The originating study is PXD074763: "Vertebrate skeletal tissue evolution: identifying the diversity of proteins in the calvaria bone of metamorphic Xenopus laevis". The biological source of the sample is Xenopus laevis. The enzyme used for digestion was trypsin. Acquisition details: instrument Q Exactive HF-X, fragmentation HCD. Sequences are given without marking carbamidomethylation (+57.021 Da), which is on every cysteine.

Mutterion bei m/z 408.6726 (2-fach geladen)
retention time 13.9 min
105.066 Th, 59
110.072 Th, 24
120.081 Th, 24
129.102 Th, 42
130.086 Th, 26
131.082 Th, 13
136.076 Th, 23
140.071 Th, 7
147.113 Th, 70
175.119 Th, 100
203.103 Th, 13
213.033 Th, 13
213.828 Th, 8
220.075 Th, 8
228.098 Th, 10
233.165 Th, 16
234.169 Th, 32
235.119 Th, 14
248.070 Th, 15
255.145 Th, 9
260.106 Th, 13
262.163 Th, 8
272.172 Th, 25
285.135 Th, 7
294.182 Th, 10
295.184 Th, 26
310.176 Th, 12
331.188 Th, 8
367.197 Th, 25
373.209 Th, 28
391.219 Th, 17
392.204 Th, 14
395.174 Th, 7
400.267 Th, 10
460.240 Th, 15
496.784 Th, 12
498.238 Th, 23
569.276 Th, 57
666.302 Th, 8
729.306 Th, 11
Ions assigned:
m/z 129.102: y1-H2O
m/z 130.086: y1-NH3
m/z 136.076: imm(Y)
m/z 147.113: y1
m/z 220.075: a2
m/z 248.070: b2
m/z 260.106: internal AMG
m/z 310.176: y2
m/z 367.197: y3
m/z 498.238: y4
m/z 569.276: y5
m/z 729.306: y6
What it could be:
- SCAMGYK, probability 0.99
Modified residues: only the fixed ones
Elemental formula: C33H53N9O11S2
Share of listed intensity explained: 38%
Backbone bonds with an ion: 6 of 6
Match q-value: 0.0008
Taxon: Xenopus laevis
Peptide ends: one end was not made by the enzyme
Order taken from the database: none